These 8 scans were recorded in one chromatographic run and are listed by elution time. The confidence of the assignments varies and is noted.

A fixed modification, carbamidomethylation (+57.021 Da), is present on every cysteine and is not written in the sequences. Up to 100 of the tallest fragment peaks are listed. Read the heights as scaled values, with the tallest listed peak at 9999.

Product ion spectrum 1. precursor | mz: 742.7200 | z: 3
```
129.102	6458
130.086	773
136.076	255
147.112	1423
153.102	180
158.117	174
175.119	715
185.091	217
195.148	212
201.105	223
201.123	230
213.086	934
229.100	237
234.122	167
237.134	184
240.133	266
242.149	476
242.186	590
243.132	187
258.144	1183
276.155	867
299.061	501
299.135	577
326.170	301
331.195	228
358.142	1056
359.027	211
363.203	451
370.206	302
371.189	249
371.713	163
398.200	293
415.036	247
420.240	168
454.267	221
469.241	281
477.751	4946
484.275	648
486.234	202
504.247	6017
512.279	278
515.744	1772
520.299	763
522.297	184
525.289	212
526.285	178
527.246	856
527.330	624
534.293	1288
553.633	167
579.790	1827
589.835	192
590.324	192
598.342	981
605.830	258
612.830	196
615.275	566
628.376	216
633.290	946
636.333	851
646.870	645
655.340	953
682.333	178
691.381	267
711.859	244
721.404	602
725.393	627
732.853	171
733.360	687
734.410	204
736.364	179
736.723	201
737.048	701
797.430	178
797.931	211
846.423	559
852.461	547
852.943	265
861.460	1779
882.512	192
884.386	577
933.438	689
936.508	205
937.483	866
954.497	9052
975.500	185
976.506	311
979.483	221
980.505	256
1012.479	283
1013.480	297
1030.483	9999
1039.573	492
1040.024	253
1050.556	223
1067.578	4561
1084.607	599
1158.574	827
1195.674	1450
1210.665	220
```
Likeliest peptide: RKLETNPDIKPSNVEPMEK at M+1
Match confidence: good, 90%
Close rivals: none
Molecular formula: C95H161N27O32S
Assignments:
129.102	y1-H2O
130.086	y1-NH3
147.112	y1
185.091	PS internal
201.105	PM-CO internal
213.086	PD internal
229.100	PM internal
242.186	KL internal
243.132	LE internal
258.144	y2-H2O
276.155	y2
299.135	PSN internal
326.170	PDI internal
358.142	EPM internal
363.203	b6-NH3 2+
371.713	b6 2+
398.200	PSNV internal
420.240	b7 2+
454.267	PDIK internal
469.241	b8-NH3 2+
477.751	b8 2+
486.234	y4-H2O
504.247	y4
515.744	y9 2+
525.289	b9-H2O 2+
527.246	PSNVE internal
527.330	b4
534.293	b9 2+
579.790	y10 2+
589.835	b10-NH3 2+
598.342	b10 2+
615.275	y5-H2O
628.376	b5
633.290	y5
636.333	y11 2+
646.870	b11 2+
725.393	b6-NH3
733.360	y13-H2O 2+
852.461	b15-H2O 2+
852.943	b15-NH3 2+
861.460	b15 2+
933.438	y8
954.497	b8
975.500	b17 2+
1012.479	y9-H2O
1013.480	y9-H2O 13C
1030.483	y9
1040.024	b18 2+
1050.556	b9-NH3
1067.578	b9
1158.574	y10
1195.674	b10

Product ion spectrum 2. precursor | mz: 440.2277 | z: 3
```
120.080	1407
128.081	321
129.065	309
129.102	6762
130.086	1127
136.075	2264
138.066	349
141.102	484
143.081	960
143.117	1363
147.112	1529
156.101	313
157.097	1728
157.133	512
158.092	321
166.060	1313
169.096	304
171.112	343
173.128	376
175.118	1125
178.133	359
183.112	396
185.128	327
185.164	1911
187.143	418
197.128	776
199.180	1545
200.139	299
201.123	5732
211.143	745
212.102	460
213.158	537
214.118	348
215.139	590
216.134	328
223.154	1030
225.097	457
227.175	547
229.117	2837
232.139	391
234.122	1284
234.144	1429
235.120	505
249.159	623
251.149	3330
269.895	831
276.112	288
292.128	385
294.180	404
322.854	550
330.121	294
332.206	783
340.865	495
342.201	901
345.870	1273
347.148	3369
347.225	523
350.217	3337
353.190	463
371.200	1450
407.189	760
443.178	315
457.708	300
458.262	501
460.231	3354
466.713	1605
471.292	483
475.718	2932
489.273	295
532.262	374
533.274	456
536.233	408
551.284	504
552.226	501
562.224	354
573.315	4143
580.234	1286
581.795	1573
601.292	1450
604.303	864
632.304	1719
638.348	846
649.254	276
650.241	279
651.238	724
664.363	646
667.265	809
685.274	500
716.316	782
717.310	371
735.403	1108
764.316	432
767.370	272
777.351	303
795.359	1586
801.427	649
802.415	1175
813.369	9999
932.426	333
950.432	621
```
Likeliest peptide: [Carbamyl]-IVLHPDTEHSK
Match confidence: firm, 99%
Close rivals: none
Molecular formula: C57H91N17O19
Assignments:
129.102	a1
130.086	y1-NH3
147.112	y1
157.097	b1
216.134	y2-H2O
234.144	y2
350.217	VLH internal
353.190	y3-H2O
371.200	y3
407.189	y7 2+
443.178	PDTE internal
466.713	y8-H2O 2+
475.718	y8 2+
532.262	y9 2+
580.234	PDTEH internal
581.795	y10 2+
601.292	y5
667.265	PDTEHS internal
716.316	y6
795.359	y7-H2O
801.427	b7-H2O
813.369	y7
932.426	y8-H2O
950.432	y8

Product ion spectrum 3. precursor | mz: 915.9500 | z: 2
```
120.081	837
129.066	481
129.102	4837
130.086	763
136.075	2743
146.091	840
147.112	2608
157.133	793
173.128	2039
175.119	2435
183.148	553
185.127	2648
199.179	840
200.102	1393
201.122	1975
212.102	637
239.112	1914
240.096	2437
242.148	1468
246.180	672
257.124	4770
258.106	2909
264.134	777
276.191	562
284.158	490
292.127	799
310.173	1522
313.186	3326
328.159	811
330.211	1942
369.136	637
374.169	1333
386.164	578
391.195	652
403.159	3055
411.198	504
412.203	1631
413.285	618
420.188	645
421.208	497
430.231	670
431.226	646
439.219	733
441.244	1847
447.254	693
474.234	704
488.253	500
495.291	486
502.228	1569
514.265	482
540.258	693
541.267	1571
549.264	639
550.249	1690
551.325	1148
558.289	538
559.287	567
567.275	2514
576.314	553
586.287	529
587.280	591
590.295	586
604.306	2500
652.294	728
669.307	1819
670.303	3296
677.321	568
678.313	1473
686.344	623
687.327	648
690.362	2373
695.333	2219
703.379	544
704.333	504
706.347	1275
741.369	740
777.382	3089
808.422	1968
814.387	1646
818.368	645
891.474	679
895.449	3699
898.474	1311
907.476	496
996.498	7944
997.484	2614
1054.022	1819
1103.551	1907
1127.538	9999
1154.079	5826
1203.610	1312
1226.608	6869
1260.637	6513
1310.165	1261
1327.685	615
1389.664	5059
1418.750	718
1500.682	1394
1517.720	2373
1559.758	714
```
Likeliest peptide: LAQQYVMTSLQQEYK at M+1
Match confidence: good, 90%
Close rivals: none
Molecular formula: C81H128N20O26S
Assignments:
129.102	y1-H2O
130.086	y1-NH3
136.075	imm Y
147.112	y1
157.133	a2
173.128	SL-CO internal
185.127	b2
200.102	AQ internal
201.122	SL internal
240.096	QE-H2O internal
242.148	LQ internal
257.124	QQ internal
258.106	QE internal
264.134	QY-CO internal
292.127	QY internal
310.173	y2
313.186	b3
328.159	AQQ internal
386.164	QQE internal
391.195	QYV internal
420.188	QQY internal
421.208	y3-H2O
430.231	TSLQ internal
439.219	y3
441.244	b4
549.264	y4-H2O
550.249	y4-NH3
567.275	y4
576.314	a5
587.280	b5-NH3
604.306	b5
677.321	y5-H2O
678.313	y5-NH3
686.344	b6-NH3
695.333	y5
703.379	b6
808.422	y6
814.387	y13-H2O 2+
895.449	y7
996.498	y8
1127.538	y9
1226.608	y10
1389.664	y11
1500.682	y12-NH3
1517.720	y12

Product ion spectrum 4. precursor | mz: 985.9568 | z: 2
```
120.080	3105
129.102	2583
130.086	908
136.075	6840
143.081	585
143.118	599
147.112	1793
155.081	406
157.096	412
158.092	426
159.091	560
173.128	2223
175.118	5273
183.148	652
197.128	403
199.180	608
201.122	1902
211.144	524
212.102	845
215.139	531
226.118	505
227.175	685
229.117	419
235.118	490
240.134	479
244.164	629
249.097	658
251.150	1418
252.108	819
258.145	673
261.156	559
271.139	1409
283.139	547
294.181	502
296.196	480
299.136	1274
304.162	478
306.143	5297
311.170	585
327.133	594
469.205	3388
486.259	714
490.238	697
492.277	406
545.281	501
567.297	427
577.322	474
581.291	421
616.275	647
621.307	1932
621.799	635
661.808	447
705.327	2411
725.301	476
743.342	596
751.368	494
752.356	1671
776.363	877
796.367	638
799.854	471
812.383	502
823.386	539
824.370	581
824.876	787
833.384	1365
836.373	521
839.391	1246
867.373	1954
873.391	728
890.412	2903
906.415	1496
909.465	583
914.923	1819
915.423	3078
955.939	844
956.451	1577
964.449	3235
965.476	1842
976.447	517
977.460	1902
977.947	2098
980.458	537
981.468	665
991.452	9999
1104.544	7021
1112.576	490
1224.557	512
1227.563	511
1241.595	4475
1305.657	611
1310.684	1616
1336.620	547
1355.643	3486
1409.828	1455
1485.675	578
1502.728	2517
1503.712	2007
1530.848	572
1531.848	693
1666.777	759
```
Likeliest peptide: [Carbamyl]-VYYFNHITNASQWER
Match confidence: firm, 99%
Close rivals: none
Molecular formula: C90H123N25O26
Assignments:
120.080	imm F
136.075	imm Y
143.081	b1
158.092	y1-NH3
159.091	imm W
175.118	y1
197.128	IT-H2O internal
215.139	IT internal
251.150	HI internal
252.108	NH internal
299.136	YY-CO internal
304.162	y2
306.143	b2
327.133	YY internal
469.205	b3
490.238	y3
616.275	b4
621.307	y10 2+
705.327	y5
743.342	y12-NH3 2+
776.363	y6
824.876	y13-NH3 2+
833.384	y13 2+
867.373	b6
873.391	y7-NH3
890.412	y7
906.415	y14-NH3 2+
914.923	y14 2+
915.423	y14 2+ 13C
977.460	prec-NH3 2+
980.458	b7
981.468	b7 13C
991.452	y8
1104.544	y9
1224.557	y10-NH3
1241.595	y10
1355.643	y11
1485.675	y12-NH3
1502.728	y12

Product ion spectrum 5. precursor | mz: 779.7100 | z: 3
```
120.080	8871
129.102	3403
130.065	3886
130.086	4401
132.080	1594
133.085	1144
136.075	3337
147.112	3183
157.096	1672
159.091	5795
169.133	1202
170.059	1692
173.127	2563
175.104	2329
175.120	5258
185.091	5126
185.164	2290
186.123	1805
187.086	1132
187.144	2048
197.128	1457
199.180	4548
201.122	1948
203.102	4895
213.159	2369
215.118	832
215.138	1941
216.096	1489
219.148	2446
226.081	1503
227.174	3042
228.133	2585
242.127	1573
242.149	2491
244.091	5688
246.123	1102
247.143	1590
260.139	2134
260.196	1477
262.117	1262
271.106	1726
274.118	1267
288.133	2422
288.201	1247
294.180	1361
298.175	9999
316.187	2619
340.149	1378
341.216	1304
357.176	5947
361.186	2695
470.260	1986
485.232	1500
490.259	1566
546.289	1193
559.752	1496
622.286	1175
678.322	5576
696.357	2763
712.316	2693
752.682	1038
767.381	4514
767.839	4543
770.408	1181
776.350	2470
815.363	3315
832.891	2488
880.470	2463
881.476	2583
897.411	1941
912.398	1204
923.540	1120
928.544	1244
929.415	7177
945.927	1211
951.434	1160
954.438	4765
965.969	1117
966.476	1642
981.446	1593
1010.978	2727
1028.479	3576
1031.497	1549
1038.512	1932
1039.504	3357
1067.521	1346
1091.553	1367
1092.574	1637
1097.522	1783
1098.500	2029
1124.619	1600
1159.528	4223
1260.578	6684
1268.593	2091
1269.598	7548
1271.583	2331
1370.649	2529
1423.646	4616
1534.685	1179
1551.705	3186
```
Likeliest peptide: TTIINEIQYTMVNHGMSIDR at M+1
Match confidence: good, 90%
Close rivals: none
Molecular formula: C99H162N28O33S2
Assignments:
136.075	imm Y
175.120	y1
185.091	b2-H2O
203.102	b2
298.175	b3-H2O
316.187	b3
341.216	IIN internal
357.176	INE internal
470.260	IINE internal
485.232	NEIQ internal
490.259	y4
622.286	y11-NH3 2+
678.322	y6
712.316	y12 2+
767.839	y13-NH3 2+
776.350	y13 2+
832.891	y14 2+
897.411	y15 2+
912.398	y8-NH3
929.415	y8
945.927	y16-NH3 2+
954.438	y16 2+
1010.978	y17 2+
1028.479	y9
1067.521	y18 2+
1159.528	y10
1260.578	y11
1423.646	y12
1534.685	y13-NH3
1551.705	y13

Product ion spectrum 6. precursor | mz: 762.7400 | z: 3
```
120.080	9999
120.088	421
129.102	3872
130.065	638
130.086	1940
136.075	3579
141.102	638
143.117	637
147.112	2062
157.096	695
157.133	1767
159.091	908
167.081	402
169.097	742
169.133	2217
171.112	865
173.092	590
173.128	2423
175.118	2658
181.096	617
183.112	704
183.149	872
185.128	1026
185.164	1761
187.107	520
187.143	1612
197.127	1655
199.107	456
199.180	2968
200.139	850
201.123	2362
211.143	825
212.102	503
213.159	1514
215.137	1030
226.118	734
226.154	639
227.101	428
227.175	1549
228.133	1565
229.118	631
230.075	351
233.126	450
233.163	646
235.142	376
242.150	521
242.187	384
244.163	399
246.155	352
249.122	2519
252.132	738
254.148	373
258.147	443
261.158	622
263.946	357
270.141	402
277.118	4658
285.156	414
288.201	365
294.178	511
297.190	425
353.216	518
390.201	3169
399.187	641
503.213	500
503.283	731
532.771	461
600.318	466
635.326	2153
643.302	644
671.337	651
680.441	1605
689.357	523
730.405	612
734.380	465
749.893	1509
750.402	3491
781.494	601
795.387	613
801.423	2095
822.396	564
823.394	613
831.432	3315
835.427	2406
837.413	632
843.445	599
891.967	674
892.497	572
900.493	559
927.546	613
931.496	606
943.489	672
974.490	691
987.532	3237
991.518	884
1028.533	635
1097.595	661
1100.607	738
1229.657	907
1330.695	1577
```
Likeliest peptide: FEIILGNPATELSVATHFVAR at M+1
Match confidence: fair, 80%
Close rivals: FEIILGN[Deamidated]PATELSVATHFVAR (speculative, 10%)
Deamidation and a 13C precursor both add about 1 Da.
Assignments, taking the likeliest candidate:
120.080	imm F
175.118	y1
246.155	y2
249.122	a2
252.132	PAT-H2O internal
270.141	PAT internal
277.118	b2
285.156	LGN internal
390.201	b3
399.187	PATE internal
503.283	b4
730.405	y6
749.893	y14 2+
801.423	y7
835.427	y16 2+
891.967	y17 2+
900.493	y8
987.532	y9
1100.607	y10
1229.657	y11
1330.695	y12

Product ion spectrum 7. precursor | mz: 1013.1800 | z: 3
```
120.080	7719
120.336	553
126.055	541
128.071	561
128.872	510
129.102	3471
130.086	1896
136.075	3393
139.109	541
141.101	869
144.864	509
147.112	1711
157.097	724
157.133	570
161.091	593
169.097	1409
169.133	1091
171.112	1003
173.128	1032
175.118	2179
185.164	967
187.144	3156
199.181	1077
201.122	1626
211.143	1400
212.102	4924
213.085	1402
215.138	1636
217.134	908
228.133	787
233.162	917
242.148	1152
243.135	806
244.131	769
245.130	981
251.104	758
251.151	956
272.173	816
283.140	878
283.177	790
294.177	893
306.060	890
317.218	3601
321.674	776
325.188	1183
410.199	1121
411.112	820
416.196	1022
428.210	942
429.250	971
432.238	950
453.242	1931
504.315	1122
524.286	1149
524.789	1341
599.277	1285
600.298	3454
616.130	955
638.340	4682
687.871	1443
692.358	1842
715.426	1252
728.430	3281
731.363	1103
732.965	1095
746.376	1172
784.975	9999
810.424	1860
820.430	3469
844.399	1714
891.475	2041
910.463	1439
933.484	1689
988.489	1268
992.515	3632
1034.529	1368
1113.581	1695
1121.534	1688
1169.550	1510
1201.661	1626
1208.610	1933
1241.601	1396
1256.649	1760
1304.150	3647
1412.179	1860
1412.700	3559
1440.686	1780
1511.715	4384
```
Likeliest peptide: LTPNLQYIVM[Oxidation]HSIAMTSETASSTIDGLK
Match confidence: good, 90%
Close rivals: none
Molecular formula: C131H217N33O45S2
Assignments:
129.102	y1-H2O
130.086	y1-NH3
136.075	imm Y
147.112	y1
187.144	a2
215.138	b2
294.177	b3-H2O
317.218	y3
432.238	y4
453.242	PNLQ internal
820.430	y8
891.475	y9
992.515	y10
1208.610	y12
1241.601	y23-NH3 2+
1412.179	y26 2+
1440.686	y14
1511.715	y15

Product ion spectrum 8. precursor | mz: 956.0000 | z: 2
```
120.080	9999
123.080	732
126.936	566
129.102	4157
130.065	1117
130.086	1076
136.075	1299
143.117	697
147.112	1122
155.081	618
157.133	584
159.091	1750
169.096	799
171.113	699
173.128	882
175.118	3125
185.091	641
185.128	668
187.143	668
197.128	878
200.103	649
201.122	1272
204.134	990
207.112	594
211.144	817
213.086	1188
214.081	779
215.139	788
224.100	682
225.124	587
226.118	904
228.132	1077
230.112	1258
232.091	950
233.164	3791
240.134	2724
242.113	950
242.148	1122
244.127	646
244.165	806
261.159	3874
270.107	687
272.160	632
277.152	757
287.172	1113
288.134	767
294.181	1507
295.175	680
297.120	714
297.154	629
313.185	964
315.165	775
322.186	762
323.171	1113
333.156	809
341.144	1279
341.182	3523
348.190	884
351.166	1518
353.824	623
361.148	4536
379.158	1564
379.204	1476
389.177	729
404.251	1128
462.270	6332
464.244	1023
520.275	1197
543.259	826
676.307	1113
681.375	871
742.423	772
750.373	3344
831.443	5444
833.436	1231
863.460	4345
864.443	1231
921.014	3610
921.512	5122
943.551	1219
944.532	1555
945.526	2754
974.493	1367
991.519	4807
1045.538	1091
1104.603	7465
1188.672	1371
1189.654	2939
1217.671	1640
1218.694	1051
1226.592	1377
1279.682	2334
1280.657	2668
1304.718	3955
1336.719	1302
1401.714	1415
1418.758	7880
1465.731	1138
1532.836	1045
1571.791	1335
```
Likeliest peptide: SGSFINSLLQLEELGFR at M+1
Match confidence: good, 90%
Close rivals: none
Molecular formula: C86H136N22O27
Assignments:
120.080	imm F
175.118	y1
214.081	b3-H2O
232.091	b3
297.154	INS-H2O internal
315.165	INS internal
322.186	y2
348.190	SFI internal
351.166	a4
361.148	b4-H2O
379.158	b4
379.204	y3
750.373	y6
831.443	y14-NH3 2+
863.460	y7
974.493	y8-NH3
991.519	y8
1104.603	y9
1217.671	y10
1304.718	y11
1401.714	y12-NH3
1418.758	y12
1571.791	b15-NH3

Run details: The sample was taken from Homo sapiens. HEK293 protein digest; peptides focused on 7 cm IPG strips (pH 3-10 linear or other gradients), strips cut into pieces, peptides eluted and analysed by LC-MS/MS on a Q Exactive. Experimental condition: run type: fraction series; strain: HEK293; material: cells; dose: 1 mg peptide; fraction: 03. Enzymatic digestion was performed using trypsin. Ions fragmented via HCD.